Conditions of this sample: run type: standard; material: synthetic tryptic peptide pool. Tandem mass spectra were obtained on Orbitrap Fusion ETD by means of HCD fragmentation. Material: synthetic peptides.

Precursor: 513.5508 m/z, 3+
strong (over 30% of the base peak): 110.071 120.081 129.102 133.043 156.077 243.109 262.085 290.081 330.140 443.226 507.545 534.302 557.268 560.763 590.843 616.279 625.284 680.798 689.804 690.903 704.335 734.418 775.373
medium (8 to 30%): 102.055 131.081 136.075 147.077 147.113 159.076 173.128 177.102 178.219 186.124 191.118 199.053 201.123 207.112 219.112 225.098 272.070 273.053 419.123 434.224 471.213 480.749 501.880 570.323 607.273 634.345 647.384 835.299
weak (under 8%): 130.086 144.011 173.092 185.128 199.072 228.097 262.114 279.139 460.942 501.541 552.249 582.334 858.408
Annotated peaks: 156.077 (y1 +H) | 243.109 (y2 +S) | 330.140 (y3 +S) | 443.226 (y4 +L) | 557.268 (y5 +N) | 279.139 (y5++) | 704.335 (y6 +F) | 775.373 (y7 +A) | 480.749 (y9++ +GK) | 560.763 (y10++ +C[Carbamidomethyl]) | 625.284 (y11++ +E) | 689.804 (y12++ +E) | 290.081 (b2 +C[Carbamidomethyl]E) | 419.123 (b3 +E) | 225.098 (y2-H2O) | 552.249 (y10-NH3++) | 616.279 (y11-H2O++) | 680.798 (y12-H2O++) | 272.070 (b2-H2O) | 133.043 (a1) | 262.085 (a2) | 507.545 (parent-H2O+++) | 173.128 (internal LS-CO) | 186.124 (internal GK) | 191.118 (internal AF-CO) | 201.123 (internal LS) | 219.112 (internal AF) | 262.114 (internal FN) | 102.055 (immonium E) | 110.071 (immonium H) | 120.081 (immonium F)
Proposed sequence: C[Carbamidomethyl]EEC[Carbamidomethyl]GKAFNLSSH 99%
Theoretical neutral mass: 1537.6290 Da
Backbone bonds with an ion: 11 of 12
Order not shown by the fragments: G5-K6